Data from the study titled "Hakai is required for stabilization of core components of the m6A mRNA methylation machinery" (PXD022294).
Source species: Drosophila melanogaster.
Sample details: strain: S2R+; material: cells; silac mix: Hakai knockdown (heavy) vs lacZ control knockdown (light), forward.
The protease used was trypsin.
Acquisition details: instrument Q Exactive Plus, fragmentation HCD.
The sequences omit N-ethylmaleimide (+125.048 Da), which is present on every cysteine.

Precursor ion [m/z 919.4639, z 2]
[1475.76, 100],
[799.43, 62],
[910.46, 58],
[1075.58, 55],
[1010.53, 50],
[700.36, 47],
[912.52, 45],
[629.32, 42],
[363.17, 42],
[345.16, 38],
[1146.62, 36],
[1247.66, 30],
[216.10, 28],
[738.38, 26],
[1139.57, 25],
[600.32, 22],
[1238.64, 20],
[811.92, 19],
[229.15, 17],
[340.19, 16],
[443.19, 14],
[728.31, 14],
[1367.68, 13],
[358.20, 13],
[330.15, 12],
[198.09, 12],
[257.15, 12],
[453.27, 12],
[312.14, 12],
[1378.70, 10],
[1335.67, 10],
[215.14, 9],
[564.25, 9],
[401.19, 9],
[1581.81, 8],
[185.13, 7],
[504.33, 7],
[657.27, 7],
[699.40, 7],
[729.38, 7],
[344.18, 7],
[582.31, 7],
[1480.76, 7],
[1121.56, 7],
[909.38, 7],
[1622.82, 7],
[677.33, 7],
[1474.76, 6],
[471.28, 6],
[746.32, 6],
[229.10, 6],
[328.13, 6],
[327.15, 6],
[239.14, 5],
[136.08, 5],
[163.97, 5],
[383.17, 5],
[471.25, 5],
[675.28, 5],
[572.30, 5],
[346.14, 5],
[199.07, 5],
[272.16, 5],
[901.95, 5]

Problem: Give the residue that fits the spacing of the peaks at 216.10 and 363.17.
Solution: Difference 147.07, in line with phenylalanine (F) (residue mass 147.07).

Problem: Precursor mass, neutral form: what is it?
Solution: Subtract 1.00728 from the m/z and multiply the result by 2: 1836.913 Da.

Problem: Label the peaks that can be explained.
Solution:
m/z 185.13: y1 +R[Label:13C(6)15N(4)]
m/z 272.16: y2 +S
m/z 471.25: y4 +QA
m/z 629.32: y6 +GT
m/z 700.36: y7 +A
m/z 799.43: y8 +V
m/z 912.52: y9 +I
m/z 1075.58: y10 +Y
m/z 1146.62: y11 +A
m/z 1247.66: y12 +T
m/z 1378.70: y13 +M
m/z 1475.76: y14 +P
m/z 738.38: y14++
m/z 1622.82: y15 +F
m/z 811.92: y15++
m/z 216.10: b2 +QS
m/z 363.17: b3 +F
m/z 1367.68: b13
m/z 729.38: y14-H2O++
m/z 198.09: b2-H2O
m/z 199.07: b2-NH3
m/z 345.16: b3-H2O
m/z 346.14: b3-NH3
m/z 443.19: b4-NH3
m/z 675.28: b6-NH3
m/z 746.32: b7-NH3
m/z 909.38: b8-NH3
m/z 910.46: p-H2O++
m/z 229.10: int PM
m/z 312.14: int PMT-H2O
m/z 330.15: int PMT
m/z 401.19: int PMTA
m/z 564.25: int PMTAY
m/z 677.33: int PMTAYI
m/z 136.08: imm. Y

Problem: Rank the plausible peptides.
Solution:
#1 QSFPMTAYIVAGTQASR[Label:13C(6)15N(4)] (99%)

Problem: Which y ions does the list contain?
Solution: y1, y2, y4, y6, y7, y8, y9, y10, y11, y12, y13, y14 and y15.

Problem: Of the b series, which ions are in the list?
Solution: b2, b3 and b13.

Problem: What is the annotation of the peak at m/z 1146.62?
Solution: At m/z 1146.62: y11, corresponding to the last 11 residues (AYIVAGTQASR), charge 1+.